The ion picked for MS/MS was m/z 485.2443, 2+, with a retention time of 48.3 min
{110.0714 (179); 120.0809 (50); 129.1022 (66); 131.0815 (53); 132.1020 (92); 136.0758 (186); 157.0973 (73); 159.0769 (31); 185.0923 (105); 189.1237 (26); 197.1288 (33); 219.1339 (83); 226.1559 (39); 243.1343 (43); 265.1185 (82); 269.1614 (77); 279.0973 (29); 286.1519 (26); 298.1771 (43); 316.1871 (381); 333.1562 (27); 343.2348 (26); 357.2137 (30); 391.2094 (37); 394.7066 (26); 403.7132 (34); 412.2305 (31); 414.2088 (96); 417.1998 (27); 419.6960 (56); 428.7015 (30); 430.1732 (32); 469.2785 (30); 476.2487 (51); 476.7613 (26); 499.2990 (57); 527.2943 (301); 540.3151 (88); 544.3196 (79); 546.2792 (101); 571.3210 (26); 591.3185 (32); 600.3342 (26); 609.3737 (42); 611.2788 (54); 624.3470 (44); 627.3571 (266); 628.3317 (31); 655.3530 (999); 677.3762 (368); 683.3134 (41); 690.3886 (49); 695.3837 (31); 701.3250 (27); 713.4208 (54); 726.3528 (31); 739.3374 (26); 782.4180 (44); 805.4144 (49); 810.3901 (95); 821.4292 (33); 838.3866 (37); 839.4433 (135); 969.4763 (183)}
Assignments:
- 110.0714: H immonium
- 132.1020: y1
- 136.0758: Y immonium
- 265.1185: a2
- 269.1614: y2
- 394.7066: y7-H2O^2+
- 403.7132: y7^2+
- 419.6960: b7^2+
- 430.1732: b3
- 469.2785: y4
- 540.3151: y5
- 677.3762: y6
- 683.3134: b6-H2O
- 701.3250: b6
- 810.3901: a7
- 838.3866: b7
- 969.4763: p
What it could be:
* YEHASIHL (near certain)
PTMs: none; Chemical formula: C44H64N12O13; Theoretical neutral mass: 968.4716 Da; Error: +2.5 ppm; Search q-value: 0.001; From protein: Caprin-1 (CAPRIN1, Q14444); Taxon: Homo sapiens; Observed mass: 968.474 Da

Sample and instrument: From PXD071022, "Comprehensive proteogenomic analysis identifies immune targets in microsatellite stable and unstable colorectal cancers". This sample is of Homo sapiens origin. Conditions of this sample: material: primary tumor tissue (large intestine); clinical group: colorectal adenocarcinoma; extract: HLA class I peptides (W6/32 immunoprecipitation). Sample preparation did not include digestion with a protease. Instrument of acquisition: Orbitrap Ascend.